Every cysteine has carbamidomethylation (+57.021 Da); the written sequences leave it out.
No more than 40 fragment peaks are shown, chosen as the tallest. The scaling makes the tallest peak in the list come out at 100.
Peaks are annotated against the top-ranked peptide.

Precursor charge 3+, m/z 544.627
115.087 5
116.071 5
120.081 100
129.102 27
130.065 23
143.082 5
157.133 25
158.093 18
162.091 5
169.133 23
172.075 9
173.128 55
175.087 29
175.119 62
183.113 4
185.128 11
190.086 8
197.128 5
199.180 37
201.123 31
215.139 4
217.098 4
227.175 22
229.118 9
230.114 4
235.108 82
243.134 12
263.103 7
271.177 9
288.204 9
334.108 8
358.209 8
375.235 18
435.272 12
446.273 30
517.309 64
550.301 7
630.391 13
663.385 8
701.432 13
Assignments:
175.119: y1 +R
288.204: y2 +L
375.235: y3 +S
446.273: y4 +A
517.309: y5 +A
630.391: y6 +I
701.432: y7 +A
227.175: b2 +LL
158.093: y1-NH3
271.177: y2-NH3
358.209: y3-NH3
199.180: a2
230.114: internal AAS
334.108: internal SMD
Putative peptide: LLESMDLEAIAASLR (prob. 0.99)
Modified residues: none
Formula: C70H122N18O24S
Calculated mass: 1630.8600 Da
Intensity explained: 38%
Bonds covered: 8 of 14
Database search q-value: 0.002
Observed mass: 1630.859 Da
Residues whose order the peaks leave open: E3-E8

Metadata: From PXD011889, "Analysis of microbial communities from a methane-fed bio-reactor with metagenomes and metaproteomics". The peptides come from proteins digested with trypsin. Fragment spectra were generated by HCD and measured on Q Exactive Plus.